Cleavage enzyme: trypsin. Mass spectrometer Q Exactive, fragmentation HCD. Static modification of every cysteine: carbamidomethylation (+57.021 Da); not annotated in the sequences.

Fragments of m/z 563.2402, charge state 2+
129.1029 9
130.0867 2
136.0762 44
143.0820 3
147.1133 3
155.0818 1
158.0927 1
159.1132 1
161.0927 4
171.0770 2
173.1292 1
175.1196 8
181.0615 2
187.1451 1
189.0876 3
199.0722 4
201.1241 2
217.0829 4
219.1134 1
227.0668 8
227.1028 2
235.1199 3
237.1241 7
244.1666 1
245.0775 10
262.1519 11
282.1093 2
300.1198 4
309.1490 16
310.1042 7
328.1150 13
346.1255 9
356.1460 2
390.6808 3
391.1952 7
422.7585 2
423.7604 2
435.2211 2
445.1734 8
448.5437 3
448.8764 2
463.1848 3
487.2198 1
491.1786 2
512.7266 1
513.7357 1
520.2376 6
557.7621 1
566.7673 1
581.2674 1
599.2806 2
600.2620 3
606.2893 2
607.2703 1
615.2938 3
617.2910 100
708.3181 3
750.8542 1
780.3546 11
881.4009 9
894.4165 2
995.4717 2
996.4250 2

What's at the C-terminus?
Arginine, i.e. R.

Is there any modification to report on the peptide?
Modifications to report: none.

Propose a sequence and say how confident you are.
EDTYPEESR
Assignment confidence: very strong, 99%

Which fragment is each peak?
m/z 136.0762: Imm-Y
m/z 158.0927: y1-NH3+
m/z 175.1196: y1+
m/z 217.0829: a2+
m/z 227.0668: b2-H2O+
m/z 227.1028: int(PE)
m/z 245.0775: b2+
m/z 262.1519: y2+
m/z 309.1490: y5++
m/z 328.1150: b3-H2O+
m/z 346.1255: b3+
m/z 356.1460: int(PEE)
m/z 390.6808: y6++
m/z 391.1952: y3+
m/z 491.1786: b4-H2O+
m/z 520.2376: y4+
m/z 599.2806: y5-H2O+
m/z 600.2620: y5-NH3+
m/z 617.2910: y5+
m/z 780.3546: y6+
m/z 881.4009: y7+
m/z 996.4250: y8+

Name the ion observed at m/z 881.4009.
m/z: 881.4009 | Ion: y7+ | Description: the last 7 residues (TYPEESR), charge 1+